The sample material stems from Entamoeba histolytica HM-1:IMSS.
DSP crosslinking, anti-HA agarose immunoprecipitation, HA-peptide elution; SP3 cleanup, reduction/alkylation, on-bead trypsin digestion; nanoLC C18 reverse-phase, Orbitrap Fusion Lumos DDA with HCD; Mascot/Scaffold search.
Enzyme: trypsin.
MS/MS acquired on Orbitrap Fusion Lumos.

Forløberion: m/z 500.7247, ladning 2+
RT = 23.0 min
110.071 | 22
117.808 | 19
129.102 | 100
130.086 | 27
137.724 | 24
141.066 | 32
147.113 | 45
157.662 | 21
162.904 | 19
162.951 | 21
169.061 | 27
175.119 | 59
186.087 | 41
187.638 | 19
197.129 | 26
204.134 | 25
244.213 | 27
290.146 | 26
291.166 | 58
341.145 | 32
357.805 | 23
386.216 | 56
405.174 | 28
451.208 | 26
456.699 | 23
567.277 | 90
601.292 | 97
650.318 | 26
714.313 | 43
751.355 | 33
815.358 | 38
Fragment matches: 129.102 y1-H2O | 130.086 y1-NH3 | 147.113 y1 | 169.061 b2-NH3 | 186.087 b2 | 204.134 y2 | 291.166 y3 | 567.277 y5 | 650.318 y6-CH4SO | 714.313 y6 | 815.358 y7
Candidate: ANTM(+15.99)FESGK
Estimated confidence: almost certain, 99%
Mass error: +1.7 ppm
Explained intensity: 45%
Bonds covered: 6 of 8
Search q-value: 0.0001
Protein match: PCI domain containing protein (EHI_174890, C4LZL4)
Organism: Entamoeba histolytica
Observed mass: 999.435 Da